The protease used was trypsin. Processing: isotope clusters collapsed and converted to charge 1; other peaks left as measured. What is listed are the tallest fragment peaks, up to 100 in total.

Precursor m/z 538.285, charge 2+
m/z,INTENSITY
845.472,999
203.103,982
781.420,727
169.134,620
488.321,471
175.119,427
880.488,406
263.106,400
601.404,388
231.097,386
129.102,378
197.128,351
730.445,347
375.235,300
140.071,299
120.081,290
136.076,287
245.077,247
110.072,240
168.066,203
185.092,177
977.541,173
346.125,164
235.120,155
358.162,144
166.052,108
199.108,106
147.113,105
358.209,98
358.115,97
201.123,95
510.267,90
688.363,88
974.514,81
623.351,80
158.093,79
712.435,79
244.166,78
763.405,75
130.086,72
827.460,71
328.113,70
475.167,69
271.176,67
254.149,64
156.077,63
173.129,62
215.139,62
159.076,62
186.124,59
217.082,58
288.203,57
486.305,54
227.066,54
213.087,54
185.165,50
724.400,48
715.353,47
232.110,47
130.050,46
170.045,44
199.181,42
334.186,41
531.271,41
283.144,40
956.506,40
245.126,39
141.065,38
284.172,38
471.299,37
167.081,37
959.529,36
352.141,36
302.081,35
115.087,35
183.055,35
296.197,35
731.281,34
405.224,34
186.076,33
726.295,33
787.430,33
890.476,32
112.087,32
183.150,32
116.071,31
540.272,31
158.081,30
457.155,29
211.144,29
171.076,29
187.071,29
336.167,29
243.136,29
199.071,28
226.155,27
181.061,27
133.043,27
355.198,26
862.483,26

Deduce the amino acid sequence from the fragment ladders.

For the precursor at m/z 538.285 in charge state 2+, the neutral mass is 1074.555 Da.

From the C-terminus, the y series, with water plus one proton (19.018) as its origin:
y1 175.119: +156.101 = R
y2 288.203: +113.084 = L/I
y3 375.235: +87.032 = S
y4 488.321: +113.086 = L/I
y5 601.404: +113.083 = L/I
y6 730.445: +129.041 = E
y7 845.472: +115.027 = D
y8 974.514: +129.042 = E
Spacing between the final y ion and MH+: 101.05 = T

Reading from the N-terminal end, the b series starts at a proton (1.007):
b2 231.097: +230.090 = possibly E + T, or M + V
b3 346.125: +115.028 = D
b4 475.167: +129.042 = E

matched_peptide = TEDEIISLR; calculated_mass = 1074.556 Da. The mass differences alone cannot distinguish L from I.

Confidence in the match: 99%
Assignments:
mz,ion
175.119,y(1) +R
288.203,y(2) +L
375.235,y(3) +S
488.321,y(4) +I
601.404,y(5) +I
730.445,y(6) +E
845.472,y(7) +D
974.514,y(8) +E
231.097,b(2) +TE
346.125,b(3) +D
475.167,b(4) +E
158.093,y(1)-NH3
271.176,y(2)-NH3
358.209,y(3)-NH3
712.435,y(6)-H2O
827.460,y(7)-H2O
956.506,y(8)-H2O
213.087,b(2)-H2O
328.113,b(3)-H2O
457.155,b(4)-H2O
203.103,a(2)
358.162,internal DEI
112.087,imm R-NH3